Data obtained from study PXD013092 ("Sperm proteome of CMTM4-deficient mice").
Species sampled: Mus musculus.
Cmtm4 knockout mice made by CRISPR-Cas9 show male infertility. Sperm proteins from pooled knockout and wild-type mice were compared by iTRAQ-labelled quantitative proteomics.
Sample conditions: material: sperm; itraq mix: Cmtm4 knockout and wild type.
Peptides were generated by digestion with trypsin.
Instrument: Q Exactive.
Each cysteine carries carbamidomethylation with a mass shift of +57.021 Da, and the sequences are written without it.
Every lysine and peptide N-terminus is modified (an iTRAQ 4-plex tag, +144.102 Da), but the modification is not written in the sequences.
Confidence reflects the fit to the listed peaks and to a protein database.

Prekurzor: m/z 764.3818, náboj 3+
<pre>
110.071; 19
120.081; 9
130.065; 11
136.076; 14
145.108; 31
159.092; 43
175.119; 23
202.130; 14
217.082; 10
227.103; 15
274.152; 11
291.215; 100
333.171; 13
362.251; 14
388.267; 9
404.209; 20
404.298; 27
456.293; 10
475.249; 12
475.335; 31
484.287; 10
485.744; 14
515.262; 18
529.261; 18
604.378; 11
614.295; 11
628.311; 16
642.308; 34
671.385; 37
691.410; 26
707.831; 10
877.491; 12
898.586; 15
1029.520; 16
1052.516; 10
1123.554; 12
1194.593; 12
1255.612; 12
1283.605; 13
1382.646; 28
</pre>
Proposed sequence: DNTRPGANSPEMWSEAIK
Confidence: confident, 99%
Other possibilities: none in contention
Theoretical neutral mass: 2290.1256 Da
Share of listed intensity explained: 54%
Backbone bonds with an ion: 9 of 17
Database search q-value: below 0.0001
From protein: ATP-dependent RNA helicase DDX1 (Ddx1, Q91VR5)
Neutral mass: 2290.124 Da
Order not shown by the fragments: D1-N8, P10-E11
Interpreted peaks: 291.215 y1; 159.092 imm(W); 642.308 b11^2+; 145.108 intact tag; 475.335 y3; 404.298 y2; 691.410 y5; 529.261 b9^2+; 227.103 internal-PE; 485.744 b8^2+; 1283.605 b11; 1255.612 a11; 877.491 y6; 614.295 b4-NH3; 604.378 y4; 217.082 internal-SE; 707.831 b12^2+